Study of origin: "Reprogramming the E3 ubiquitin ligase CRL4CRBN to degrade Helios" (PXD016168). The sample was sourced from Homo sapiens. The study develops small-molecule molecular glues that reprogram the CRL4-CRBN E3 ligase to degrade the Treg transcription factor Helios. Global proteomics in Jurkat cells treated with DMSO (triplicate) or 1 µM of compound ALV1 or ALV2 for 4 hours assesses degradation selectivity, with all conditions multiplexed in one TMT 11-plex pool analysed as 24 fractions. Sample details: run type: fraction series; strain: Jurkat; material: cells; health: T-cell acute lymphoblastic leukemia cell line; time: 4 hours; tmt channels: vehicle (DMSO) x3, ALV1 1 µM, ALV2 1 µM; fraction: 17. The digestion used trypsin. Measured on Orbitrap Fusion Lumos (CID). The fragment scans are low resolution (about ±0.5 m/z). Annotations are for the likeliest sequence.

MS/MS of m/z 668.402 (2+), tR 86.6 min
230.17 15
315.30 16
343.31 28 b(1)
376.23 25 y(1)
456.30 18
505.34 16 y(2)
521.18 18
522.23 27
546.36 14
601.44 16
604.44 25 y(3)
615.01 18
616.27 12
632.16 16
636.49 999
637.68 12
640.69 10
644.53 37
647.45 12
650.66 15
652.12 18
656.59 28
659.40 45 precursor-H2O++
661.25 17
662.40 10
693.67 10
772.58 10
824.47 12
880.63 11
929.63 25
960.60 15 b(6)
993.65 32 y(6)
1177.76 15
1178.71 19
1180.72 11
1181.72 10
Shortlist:
- (tmt)-ILM(ox)EVEK(tmt), probability 0.90
Backbone bonds with an ion: 4 of 6
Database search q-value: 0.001